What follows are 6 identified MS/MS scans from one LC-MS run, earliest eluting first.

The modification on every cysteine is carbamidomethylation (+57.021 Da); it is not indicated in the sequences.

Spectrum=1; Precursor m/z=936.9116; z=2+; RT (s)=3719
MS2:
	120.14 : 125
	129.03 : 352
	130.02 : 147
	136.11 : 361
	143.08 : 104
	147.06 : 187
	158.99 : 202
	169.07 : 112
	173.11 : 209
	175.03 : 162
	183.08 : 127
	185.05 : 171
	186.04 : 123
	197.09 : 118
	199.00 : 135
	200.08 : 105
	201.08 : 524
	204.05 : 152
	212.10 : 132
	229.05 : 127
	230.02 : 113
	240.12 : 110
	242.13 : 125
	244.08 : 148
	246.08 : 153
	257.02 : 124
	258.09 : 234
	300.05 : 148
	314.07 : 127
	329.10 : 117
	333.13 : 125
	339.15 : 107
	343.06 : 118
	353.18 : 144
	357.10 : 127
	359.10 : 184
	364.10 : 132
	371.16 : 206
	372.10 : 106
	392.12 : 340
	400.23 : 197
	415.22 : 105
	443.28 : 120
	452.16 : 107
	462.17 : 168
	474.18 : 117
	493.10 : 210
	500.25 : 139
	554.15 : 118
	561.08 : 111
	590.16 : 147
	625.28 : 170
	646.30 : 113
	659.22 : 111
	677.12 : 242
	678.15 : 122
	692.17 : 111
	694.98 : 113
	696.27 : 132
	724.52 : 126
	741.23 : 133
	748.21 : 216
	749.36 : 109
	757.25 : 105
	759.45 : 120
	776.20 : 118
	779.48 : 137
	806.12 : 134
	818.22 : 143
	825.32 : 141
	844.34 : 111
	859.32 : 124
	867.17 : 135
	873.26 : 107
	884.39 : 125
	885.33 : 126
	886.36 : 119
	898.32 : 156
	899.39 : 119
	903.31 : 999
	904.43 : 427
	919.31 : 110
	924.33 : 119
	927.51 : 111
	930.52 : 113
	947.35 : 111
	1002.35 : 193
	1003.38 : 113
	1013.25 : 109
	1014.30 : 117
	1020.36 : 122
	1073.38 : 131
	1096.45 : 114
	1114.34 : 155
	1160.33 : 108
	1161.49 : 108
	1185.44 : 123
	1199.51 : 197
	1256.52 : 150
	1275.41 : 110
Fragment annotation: y(1)+ +K 147.06; y(2)+ +V 246.08; y(4)+ +SE 462.17; y(5)+ +Y 625.28; y(7)+ +SW 898.32; y(8)+ +D 1013.25; y(9)+ +T 1114.34; y(10)+ +A 1185.44; b(2)+ +AE 201.08; b(3)+ +V 300.05; y(1)-H2O+ 129.03; y(2)-NH3+ 229.05; y(3)-H2O+ 357.10; y(9)-H2O+ 1096.45; b(2)-H2O+ 183.08; b(8)-H2O+ 741.23; a(2)+ 173.11; imm. Y 136.11; imm. W 158.99
ID: AEVTGDDATDSWYSEVK
Confidence in the match: 0.99
Chemical formula: C80H117N19O33
Mass error: +1.4 ppm
Bond coverage: 10 of 16
Observed mass: 1871.809 Da
Order not shown by the fragments: A1-E2, T4-D7, S11-W12, S14-E15

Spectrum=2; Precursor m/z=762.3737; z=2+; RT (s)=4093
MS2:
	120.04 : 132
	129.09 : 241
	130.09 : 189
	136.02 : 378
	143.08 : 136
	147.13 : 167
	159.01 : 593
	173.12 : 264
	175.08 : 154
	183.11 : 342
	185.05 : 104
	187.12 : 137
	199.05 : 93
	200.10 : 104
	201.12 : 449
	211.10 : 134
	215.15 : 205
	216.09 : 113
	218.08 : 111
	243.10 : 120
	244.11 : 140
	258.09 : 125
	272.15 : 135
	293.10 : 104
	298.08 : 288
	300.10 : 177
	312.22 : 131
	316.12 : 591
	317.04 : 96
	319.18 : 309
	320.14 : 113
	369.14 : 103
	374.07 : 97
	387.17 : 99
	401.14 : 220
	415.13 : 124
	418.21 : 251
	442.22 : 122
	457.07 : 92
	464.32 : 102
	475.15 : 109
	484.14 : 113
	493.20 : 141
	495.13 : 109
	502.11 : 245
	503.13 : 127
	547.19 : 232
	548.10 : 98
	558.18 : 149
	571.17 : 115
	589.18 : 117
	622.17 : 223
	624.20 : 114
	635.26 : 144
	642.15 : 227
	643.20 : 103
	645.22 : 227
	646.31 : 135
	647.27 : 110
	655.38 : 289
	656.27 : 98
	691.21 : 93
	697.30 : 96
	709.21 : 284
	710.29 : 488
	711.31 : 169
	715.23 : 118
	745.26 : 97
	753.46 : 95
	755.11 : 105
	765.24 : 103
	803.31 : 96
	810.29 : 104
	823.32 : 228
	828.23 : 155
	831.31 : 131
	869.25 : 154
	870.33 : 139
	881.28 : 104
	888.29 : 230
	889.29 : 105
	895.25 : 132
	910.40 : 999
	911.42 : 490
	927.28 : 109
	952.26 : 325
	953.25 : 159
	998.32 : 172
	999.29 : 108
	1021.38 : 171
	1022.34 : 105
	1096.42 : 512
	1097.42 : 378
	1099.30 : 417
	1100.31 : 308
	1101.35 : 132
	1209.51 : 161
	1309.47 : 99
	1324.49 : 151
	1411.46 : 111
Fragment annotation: y(1)+ +R 175.08; y(3)+ +CC 495.13; y(4)+ +F 642.15; y(5)+ +I 755.11; y(6)+ +N 869.25; y(7)+ +E 998.32; y(8)+ +T 1099.30; y(10)+ +PI 1309.47; b(2)+ +LT 215.15; b(3)+ +P 312.22; y(4)-H2O+ 624.20; a(2)+ 187.12; b(6)+ or y(10)++ 655.38; precursor-H2O++ 753.46; imm. F 120.04; y(4)+ iso1 643.20; y(7)+ iso1 999.29; y(8)+ iso1 1100.31
ID: LTPITENIFCCR
Confidence in the match: 0.90
Chemical formula: C65H106N18O20S2
Mass error: +3.7 ppm
Bond coverage: 9 of 11
Observed mass: 1522.733 Da
Order not shown by the fragments: L1-T2

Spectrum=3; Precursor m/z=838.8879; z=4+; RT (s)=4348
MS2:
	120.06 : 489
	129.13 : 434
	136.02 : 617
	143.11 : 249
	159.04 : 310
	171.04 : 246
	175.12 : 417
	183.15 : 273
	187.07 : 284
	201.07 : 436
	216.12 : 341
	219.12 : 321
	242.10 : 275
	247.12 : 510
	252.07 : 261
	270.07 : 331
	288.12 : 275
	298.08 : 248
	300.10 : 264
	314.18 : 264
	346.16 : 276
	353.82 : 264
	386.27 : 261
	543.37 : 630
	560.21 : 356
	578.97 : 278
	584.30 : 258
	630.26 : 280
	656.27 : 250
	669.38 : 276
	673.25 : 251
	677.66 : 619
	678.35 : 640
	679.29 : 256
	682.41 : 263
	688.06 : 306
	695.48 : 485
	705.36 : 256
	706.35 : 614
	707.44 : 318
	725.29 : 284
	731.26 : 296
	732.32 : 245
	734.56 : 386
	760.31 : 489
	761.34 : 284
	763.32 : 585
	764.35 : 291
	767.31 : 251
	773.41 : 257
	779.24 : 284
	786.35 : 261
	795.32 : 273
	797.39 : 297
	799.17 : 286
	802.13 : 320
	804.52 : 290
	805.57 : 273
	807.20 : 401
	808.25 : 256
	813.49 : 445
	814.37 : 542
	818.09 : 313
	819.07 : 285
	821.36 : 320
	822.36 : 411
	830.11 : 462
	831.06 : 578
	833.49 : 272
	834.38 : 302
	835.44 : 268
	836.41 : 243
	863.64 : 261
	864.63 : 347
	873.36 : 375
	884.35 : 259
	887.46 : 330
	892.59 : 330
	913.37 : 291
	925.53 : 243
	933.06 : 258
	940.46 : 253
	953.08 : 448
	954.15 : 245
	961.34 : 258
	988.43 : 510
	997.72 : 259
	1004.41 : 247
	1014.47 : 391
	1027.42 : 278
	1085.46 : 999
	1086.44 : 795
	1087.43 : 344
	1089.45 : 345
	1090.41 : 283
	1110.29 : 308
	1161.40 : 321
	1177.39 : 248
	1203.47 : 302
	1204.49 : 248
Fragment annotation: y(1)+ +R 175.12; y(2)+ +I 288.12; y(8)+ 988.43; y(9)+ +P 1085.46; y(10)++ +A 578.97; y(24)+++ 884.35; b(2)+ +AE 201.07; b(3)+ +I 314.18; b(11)+ 1161.40; y(7)-H2O+ 913.37; b(7)+ or b(15)++ 818.09; precursor-H2O++++ 834.38; imm. Y 136.02; y(9)+ iso1 1086.44
ID: AEITCQDNGDGSCNISYLPTAPGEYTIHIR
Confidence in the match: 0.90
Chemical formula: C141H218N40O51S2
Mass error: +2.6 ppm
Bond coverage: 9 of 29
Observed mass: 3351.522 Da
Order not shown by the fragments: A1-E2, T4-Q6, D7-G11, S12-T20, G23-H28

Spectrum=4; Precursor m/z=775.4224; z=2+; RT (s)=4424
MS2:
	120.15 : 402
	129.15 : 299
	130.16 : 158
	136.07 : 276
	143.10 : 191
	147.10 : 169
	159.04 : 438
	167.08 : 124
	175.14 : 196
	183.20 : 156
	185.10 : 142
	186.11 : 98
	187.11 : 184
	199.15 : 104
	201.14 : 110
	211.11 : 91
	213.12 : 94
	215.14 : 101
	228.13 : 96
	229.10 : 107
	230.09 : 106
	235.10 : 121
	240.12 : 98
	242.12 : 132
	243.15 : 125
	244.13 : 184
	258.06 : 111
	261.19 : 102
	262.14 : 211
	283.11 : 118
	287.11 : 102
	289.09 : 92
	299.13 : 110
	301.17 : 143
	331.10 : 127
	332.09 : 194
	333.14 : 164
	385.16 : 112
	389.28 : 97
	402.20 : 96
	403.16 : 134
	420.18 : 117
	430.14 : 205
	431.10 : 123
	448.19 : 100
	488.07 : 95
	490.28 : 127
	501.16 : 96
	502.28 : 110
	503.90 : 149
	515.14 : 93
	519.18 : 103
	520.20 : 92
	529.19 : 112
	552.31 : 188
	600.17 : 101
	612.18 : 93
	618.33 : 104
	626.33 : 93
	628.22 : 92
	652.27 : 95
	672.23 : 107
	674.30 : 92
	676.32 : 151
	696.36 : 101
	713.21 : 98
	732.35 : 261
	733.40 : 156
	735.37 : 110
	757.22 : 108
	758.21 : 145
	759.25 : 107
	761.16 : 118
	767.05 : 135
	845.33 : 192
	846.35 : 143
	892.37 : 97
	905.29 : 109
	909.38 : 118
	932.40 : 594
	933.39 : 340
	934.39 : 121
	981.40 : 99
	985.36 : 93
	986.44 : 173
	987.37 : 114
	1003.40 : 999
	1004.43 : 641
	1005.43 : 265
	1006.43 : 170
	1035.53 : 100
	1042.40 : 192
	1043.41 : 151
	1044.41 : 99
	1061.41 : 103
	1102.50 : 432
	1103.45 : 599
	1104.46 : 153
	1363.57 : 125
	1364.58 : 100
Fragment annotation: y(1)+ +R 175.14; y(3)+ +LT 389.28; y(4)+ +T 490.28; y(6)+ +NQ 732.35; y(7)+ +L 845.33; y(8)+ +S 932.40; y(9)+ +A 1003.40; y(9)++ 502.28; y(10)+ +V 1102.50; y(13)+ +GGF 1363.57; b(2)+ +SV 187.11; b(3)+ +G 244.13; b(4)+ +G 301.17; b(5)+ +F 448.19; y(2)-H2O+ 258.06; b(4)-H2O+ 283.11; b(5)-H2O+ 430.14; b(6)-H2O+ 529.19; b(11)-H2O+ 1042.40; a(2)+ 159.04; a(5)+ 420.18; a(6)+ 519.18; b(7)-H2O+ or y(5)-H2O+ 600.17; y(5)+ or b(7)+ 618.33; imm. F 120.15; y(6)+ iso1 733.40; y(8)+ iso1 933.39; y(9)+ iso1 1004.43; y(13)+ iso1 1364.58
ID: SVGGFVASLNQTLTR
Confidence in the match: 0.99
Chemical formula: C67H112N20O22
Mass error: +2.7 ppm
Bond coverage: 11 of 14
Observed mass: 1548.830 Da
Order not shown by the fragments: S1-V2, N10-Q11, L13-T14

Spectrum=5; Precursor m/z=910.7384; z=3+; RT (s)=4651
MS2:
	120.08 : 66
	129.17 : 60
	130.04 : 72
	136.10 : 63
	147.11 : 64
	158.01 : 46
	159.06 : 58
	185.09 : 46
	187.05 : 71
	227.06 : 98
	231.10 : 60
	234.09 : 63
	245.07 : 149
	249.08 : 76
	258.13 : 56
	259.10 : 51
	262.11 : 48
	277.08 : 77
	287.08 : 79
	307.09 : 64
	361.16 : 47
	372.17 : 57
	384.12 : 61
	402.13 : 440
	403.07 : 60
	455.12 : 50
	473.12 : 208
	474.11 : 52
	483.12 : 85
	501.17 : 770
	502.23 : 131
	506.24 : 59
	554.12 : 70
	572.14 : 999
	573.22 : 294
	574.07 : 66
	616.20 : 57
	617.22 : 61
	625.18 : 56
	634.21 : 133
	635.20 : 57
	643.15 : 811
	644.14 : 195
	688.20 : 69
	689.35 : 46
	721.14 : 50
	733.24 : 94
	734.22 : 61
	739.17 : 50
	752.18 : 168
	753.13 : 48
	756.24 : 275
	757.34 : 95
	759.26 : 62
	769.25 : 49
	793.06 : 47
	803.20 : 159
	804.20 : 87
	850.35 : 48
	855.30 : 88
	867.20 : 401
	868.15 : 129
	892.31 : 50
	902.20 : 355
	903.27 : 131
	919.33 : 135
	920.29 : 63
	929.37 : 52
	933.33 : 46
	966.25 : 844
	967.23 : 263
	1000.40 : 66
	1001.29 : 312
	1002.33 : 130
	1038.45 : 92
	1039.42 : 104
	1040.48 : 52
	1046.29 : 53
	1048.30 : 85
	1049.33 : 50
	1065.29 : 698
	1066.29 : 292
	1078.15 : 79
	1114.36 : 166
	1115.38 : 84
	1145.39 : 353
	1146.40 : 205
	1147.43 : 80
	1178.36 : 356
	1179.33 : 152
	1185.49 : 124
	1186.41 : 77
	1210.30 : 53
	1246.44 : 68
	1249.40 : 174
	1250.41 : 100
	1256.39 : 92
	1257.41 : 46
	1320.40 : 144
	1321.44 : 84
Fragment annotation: y(1)+ +K 147.11; y(4)+ +EET 506.24; y(5)+ +Q 634.21; y(6)+ +V 733.24; y(7)+ +W 919.33; y(8)+ +E 1048.30; y(9)+ +P 1145.39; y(13)++ 752.18; y(18)++ 1078.15; b(2)+ +EF 277.08; b(11)++ 643.15; y(1)-H2O+ 129.17; y(2)-NH3+ 231.10; y(5)-H2O+ 616.20; b(3)-H2O+ 372.17; a(2)+ 249.08; imm. F 120.08; imm. Y 136.10; imm. W 159.06; y(5)+ iso1 635.20; y(7)+ iso1 920.29; y(8)+ iso1 1049.33; y(9)+ iso1 1146.40
ID: EFLGEYTEEEGAETPEWVQEETK
Confidence in the match: 0.90
Chemical formula: C120H172N26O47
Mass error: +2.4 ppm
Bond coverage: 11 of 22
Observed mass: 2729.193 Da
Order not shown by the fragments: E1-F2, L3-E5, Y6-E10, A12-T14, E20-T22

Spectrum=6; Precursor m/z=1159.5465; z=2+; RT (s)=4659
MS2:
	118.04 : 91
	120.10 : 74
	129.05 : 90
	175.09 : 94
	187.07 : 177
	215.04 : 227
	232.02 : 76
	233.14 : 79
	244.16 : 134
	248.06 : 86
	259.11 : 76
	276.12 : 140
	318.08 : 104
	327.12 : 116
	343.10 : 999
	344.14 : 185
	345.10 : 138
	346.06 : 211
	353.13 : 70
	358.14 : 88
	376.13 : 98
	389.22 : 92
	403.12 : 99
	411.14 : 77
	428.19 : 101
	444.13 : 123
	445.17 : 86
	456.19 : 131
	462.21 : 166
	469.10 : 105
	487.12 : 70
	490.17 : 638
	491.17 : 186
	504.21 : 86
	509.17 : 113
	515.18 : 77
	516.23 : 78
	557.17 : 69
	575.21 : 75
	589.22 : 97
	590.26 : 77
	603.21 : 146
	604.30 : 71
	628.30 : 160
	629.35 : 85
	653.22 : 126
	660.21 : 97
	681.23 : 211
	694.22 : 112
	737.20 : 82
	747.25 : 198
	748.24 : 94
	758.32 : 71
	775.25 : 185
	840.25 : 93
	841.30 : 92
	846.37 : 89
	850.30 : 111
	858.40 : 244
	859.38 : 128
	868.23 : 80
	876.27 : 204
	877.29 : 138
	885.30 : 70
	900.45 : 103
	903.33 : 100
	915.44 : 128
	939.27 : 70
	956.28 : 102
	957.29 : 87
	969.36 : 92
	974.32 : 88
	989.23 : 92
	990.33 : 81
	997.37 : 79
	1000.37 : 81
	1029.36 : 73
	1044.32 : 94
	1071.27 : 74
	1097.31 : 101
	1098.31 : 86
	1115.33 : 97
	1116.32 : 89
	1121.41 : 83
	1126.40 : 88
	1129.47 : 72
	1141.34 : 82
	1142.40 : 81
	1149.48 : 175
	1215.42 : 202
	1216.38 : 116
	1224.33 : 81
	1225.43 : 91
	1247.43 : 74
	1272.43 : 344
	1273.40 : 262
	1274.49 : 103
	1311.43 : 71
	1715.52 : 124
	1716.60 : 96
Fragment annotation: y(2)+ +PK 244.16; y(3)+ +N 358.14; y(5)+ +CA 589.22; y(6)+ +A 660.21; y(7)+ +S 747.25; y(8)+ +E 876.27; y(11)+ +PEI 1215.42; y(12)+ +G 1272.43; b(2)+ +DV 215.04; b(3)+ +Q 343.10; b(4)+ +F 490.17; b(5)+ +L 603.21; y(1)-H2O+ 129.05; y(4)-H2O+ 411.14; b(9)-NH3+ 1029.36; b(12)-H2O+ 1311.43; a(2)+ 187.07; a(4)+ 462.21; a(5)+ 575.21; imm. F 120.10; b(4)+ iso1 491.17; b(5)+ iso1 604.30; y(7)+ iso1 748.24; y(8)+ iso1 877.29; y(11)+ iso1 1216.38; y(12)+ iso1 1273.40
ID: DVQFLPSCVGPEIESACANPK
Confidence in the match: 0.99
Chemical formula: C99H156N26O34S2
Mass error: +2.8 ppm
Bond coverage: 12 of 20
Observed mass: 2317.078 Da
Order not shown by the fragments: D1-V2, P6-V9, P11-I13, C17-A18, P20-K21

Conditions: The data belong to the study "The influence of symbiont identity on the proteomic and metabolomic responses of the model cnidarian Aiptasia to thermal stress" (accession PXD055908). Sample from Exaiptasia diaphana. Host fraction separated from symbionts by centrifugation, freeze-dried; proteins from metabolite-extraction pellet by filter-aided prep (SDC, reduction, alkylation, trypsin), C18 desalting; nanoLC C18 gradient, Orbitrap Fusion Lumos DDA top-20 HCD, ion-trap MS2. Sample conditions: material: host tissue fraction (symbionts removed). Digestion of the proteins employed trypsin. Acquisition details: instrument Orbitrap Fusion Lumos, fragmentation HCD. Fragment tolerance: 0.5 m/z.